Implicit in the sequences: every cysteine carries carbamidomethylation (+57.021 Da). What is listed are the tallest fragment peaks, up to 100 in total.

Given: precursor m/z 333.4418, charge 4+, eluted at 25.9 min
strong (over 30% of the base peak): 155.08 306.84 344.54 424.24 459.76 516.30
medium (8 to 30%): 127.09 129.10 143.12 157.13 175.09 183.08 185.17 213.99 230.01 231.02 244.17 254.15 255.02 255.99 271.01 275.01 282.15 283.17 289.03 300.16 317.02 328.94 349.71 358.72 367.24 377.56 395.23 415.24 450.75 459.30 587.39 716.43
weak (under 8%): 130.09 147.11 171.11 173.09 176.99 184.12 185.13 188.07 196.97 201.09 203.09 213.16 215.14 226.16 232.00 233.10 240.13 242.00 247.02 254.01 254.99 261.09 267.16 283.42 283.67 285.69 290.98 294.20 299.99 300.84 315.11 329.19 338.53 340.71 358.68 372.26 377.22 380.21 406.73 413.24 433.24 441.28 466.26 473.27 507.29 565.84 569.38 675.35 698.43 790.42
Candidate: EAVLAMEKKSKP - very high
Elemental formula: C58H103N15O18S | Theoretical neutral mass: 1329.7326 Da | Error: +4.1 ppm | Share of listed intensity explained: 67% | From protein: GTP-binding protein Rit1 (RIT1, Q92963) | Protein's organism: Homo sapiens | Observed mass: 1329.738 Da | Order taken from the database: E1-A2, K9-S10, K11-P12
What each peak is: y2+ +KP at 244.17, y4+ +KS at 459.30, y5+ +K at 587.39, y5++ at 294.20, y6+ +E at 716.43, y6++ at 358.72, y7++ +M at 424.24, y7+++ at 283.17, y8++ +A at 459.76, y8+++ at 306.84, y9++ +L at 516.30, y9+++ at 344.54, y10++ +V at 565.84, y10+++ at 377.56, y10++++ at 283.42, b2+ +EA at 201.09, b3+ +V at 300.16, b4+ +L at 413.24, y2-H2O+ at 226.16, y4-H2O+ at 441.28, y5-H2O+ at 569.38, y5-NH3++ at 285.69, y6-H2O+ at 698.43, y6-H2O++ at 349.71, y7-H2O++ at 415.24, y8-H2O++ at 450.75, y9-H2O++ at 507.29, b2-H2O+ at 183.08, b3-H2O+ at 282.15, b4-H2O+ at 395.23, b5-H2O+ at 466.26, a2+ at 173.09, p-H2O++++ at 328.94, internal-AV-CO at 143.12, internal-LA-CO at 157.13, internal-AV at 171.11, internal-AM-CO at 175.09, internal-LA at 185.13, internal-VL-CO at 185.17, internal-AM at 203.09, internal-VL at 213.16, internal-ME-CO at 233.10, internal-ME at 261.09, internal-EKKS at 473.27, p-H2O++++ isotope at 329.19

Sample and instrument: Organism of origin: Homo sapiens. Ion dissociation was performed by HCD.